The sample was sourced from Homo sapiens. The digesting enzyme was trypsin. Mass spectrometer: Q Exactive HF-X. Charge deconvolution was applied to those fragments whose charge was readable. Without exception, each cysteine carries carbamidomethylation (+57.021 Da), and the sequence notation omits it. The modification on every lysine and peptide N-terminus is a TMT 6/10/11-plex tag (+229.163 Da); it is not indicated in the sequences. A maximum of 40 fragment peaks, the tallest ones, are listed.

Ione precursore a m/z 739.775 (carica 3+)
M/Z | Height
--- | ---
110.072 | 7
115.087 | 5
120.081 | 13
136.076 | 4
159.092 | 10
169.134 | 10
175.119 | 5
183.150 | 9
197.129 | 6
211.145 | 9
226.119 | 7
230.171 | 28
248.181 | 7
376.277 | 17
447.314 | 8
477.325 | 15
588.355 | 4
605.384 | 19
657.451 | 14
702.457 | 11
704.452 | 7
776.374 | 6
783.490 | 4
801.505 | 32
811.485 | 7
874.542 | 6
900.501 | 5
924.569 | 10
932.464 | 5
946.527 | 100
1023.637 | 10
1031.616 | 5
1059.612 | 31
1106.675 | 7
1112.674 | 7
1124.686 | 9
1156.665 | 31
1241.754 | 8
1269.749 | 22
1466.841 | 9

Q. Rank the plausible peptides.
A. KDEDIPLFPVQTK (99%)

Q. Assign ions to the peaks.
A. 120.081 Imm-F | 169.134 internal-PV-CO | 183.150 internal-IP-CO | 197.129 internal-PV | 211.145 internal-IP | 230.171 intact tag | 376.277 y1 | 477.325 y2 | 588.355 y3-NH3 | 605.384 y3 | 702.457 b2 | 704.452 y4 | 783.490 y5-H2O | 801.505 y5 | 946.527 b4 | 1031.616 a5 | 1059.612 b5 | 1156.665 b6 | 1241.754 a7 | 1269.749 b7

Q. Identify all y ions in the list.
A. y1, y2, y3, y4 and y5.

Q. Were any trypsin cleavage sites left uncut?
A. The number of missed sites is 1: after K1.

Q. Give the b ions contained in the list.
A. b2, b4, b5, b6 and b7.